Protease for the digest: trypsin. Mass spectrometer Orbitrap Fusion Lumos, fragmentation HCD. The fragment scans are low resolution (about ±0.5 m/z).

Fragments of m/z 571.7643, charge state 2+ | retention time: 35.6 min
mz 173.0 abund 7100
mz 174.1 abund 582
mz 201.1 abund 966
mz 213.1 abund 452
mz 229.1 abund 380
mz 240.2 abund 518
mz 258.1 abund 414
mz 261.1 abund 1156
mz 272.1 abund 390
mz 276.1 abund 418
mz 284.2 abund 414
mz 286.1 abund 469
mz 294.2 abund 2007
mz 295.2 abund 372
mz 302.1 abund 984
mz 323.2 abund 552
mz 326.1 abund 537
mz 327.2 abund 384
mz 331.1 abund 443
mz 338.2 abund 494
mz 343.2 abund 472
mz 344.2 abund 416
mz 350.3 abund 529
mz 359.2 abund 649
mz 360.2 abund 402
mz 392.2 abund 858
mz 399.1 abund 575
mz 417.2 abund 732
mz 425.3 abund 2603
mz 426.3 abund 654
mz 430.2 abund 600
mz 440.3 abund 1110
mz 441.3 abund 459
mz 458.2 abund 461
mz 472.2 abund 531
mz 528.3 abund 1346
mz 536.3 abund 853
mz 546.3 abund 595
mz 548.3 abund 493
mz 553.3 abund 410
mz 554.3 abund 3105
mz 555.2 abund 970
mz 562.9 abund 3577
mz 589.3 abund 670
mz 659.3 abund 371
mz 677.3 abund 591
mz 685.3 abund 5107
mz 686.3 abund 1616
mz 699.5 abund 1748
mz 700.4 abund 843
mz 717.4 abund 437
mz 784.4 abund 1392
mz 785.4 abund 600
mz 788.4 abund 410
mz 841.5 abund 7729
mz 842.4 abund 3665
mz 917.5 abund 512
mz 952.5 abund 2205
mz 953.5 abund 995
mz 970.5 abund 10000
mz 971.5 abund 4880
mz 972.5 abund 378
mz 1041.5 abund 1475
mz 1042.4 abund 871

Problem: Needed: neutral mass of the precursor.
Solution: Computed: 1141.514 Da. Method: (m/z − 1.00728) × 2.

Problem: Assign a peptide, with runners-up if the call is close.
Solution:
1. TAEGVMEMFK (99%)

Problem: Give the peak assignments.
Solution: b2 173.0; y2-H2O 276.1; b3-H2O 284.2; y2 294.2; b3 302.1; a4 331.1; y5++ 343.2; b4 359.2; y3 425.3; y3 M+1 426.3; a5 430.2; b5-H2O 440.3; b5-H2O M+1 441.3; b5 458.2; y4-H2O 536.3; y4 554.3; y4 M+1 555.2; parent-H2O++ 562.9; b6 589.3; y5 685.3; y5 M+1 686.3; y6 784.4; y6 M+1 785.4; y7 841.5; y7 M+1 842.4; y8-H2O 952.5; y8 970.5; y8 M+1 971.5; y9 1041.5; y9 M+1 1042.4

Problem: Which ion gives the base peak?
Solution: The ion observed at m/z 970.5 is y8. It represents the last 8 residues (EGVMEMFK), charge 1+.

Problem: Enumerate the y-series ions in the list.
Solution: y2, y3, y4, y5, y6, y7, y8 and y9.

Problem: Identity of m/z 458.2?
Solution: m/z 458.2 is b5: the first 5 residues (TAEGV), charge 1+.

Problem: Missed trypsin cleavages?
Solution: Count: 0.